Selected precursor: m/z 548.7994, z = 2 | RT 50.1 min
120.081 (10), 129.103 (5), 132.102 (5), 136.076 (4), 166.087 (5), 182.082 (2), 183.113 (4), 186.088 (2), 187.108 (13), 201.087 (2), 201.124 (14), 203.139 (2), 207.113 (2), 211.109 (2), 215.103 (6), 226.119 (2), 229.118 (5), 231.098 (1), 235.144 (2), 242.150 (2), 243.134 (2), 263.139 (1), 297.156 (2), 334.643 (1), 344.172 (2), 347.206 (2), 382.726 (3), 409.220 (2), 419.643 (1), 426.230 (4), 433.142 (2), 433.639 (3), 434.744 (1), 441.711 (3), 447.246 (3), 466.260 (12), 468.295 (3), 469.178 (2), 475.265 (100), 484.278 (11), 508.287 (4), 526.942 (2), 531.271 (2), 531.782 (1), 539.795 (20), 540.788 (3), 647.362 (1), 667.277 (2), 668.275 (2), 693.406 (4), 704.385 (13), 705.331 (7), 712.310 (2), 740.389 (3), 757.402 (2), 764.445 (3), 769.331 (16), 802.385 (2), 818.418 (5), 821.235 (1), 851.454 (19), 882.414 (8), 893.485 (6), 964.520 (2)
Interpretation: EVFGRVSRF [0.98]
Chemical formula: C50H77N15O13; Theoretical neutral mass: 1095.5825 Da; Mass error: +1.6 ppm; Explained intensity: 37%; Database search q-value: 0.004; Protein's organism: Homo sapiens; Measured neutral mass: 1095.584 Da
Peak annotations: immonium F = 120.081, y1 = 166.087, VS internal = 187.108, a2 = 201.124, b2-H2O = 211.109, b2 = 229.118, y3 = 409.220, y7-NH3^2 = 426.230, y7^2 = 434.744, b8^2 = 466.260, y8^2 = 484.278, y4 = 508.287, precursor-H2O^2 = 539.795, y5-NH3 = 647.362, y6-NH3 = 704.385, b7-H2O = 757.402, y7-NH3 = 851.454

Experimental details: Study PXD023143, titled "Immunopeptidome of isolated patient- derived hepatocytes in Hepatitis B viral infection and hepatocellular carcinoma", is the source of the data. Taxonomy: Homo sapiens. The study maps HLA class I peptides presented by primary hepatocytes isolated from liver tissue of patients with HBV infection and/or hepatocellular carcinoma, to find HBV-derived and tumour-associated antigen peptides for immunotherapy. Hepatocytes from tumour-free and tumour tissues were isolated without perfusion, HLA-I complexes were immunoprecipitated, and the eluted peptides were identified by LC-MS/MS. Sample details: extract: HLA-I bound peptides (immunoprecipitation). The experiment did not involve protease digestion of the sample. Mass spectrometer Orbitrap Fusion Lumos, fragmentation HCD.